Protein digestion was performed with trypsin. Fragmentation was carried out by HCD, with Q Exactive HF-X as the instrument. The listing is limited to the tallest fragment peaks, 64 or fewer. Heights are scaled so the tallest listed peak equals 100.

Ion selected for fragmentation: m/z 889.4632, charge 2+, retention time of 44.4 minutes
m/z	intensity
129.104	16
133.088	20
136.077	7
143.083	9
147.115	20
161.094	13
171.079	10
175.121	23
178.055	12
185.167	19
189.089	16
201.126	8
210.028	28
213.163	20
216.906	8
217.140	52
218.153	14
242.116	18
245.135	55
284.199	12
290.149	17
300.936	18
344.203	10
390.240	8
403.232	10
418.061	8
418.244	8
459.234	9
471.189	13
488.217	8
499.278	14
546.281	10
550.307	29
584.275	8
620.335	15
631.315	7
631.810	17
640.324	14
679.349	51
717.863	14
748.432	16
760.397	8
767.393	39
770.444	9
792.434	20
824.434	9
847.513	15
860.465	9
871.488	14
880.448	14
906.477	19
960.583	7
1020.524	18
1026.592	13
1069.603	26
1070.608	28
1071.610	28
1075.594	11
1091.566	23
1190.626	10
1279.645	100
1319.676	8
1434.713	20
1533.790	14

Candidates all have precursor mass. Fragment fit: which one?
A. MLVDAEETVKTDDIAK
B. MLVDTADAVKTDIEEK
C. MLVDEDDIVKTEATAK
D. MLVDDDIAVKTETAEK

Chosen: C (MLVDEDDIVKTEATAK). Ion matches (b and y): 10 for A, 10 for B, 16 for C and 9 for D.

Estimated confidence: 99%
Assigned peaks:
147.115	y_1
218.153	y_2
390.240	y_4
620.335	y_6
748.432	y_7
847.513	y_8
960.583	y_9
1075.594	y_10
1190.626	y_11
1319.676	y_12
1434.713	y_13
717.863	y_13^2
1533.790	y_14
767.393	y_14^2
245.135	b_2
344.203	b_3
459.234	b_4
129.104	y_1-18
201.126	y_2-17
217.140	a_2
880.448	precursor-18^2